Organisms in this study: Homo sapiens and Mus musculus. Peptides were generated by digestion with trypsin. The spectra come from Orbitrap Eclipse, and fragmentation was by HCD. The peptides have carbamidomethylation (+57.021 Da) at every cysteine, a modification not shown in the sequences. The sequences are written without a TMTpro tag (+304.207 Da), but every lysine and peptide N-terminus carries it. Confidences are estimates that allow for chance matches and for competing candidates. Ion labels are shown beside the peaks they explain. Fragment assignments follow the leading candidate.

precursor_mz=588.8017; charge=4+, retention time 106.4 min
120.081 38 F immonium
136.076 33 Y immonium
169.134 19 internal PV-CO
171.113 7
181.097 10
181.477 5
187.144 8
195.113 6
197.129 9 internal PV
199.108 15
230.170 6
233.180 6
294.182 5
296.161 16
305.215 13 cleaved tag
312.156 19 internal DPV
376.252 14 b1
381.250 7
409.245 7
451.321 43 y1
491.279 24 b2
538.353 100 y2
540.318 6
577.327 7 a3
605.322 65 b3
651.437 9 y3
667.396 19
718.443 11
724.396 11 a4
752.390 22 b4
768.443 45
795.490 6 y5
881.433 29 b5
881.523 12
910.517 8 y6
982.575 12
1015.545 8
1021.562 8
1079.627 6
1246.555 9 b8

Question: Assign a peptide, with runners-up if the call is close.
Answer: ADNFEYSDPVDGSISK
Match probability: 99%

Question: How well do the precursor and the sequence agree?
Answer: m/z calculated: 588.8017. Resulting error: -0.1 ppm.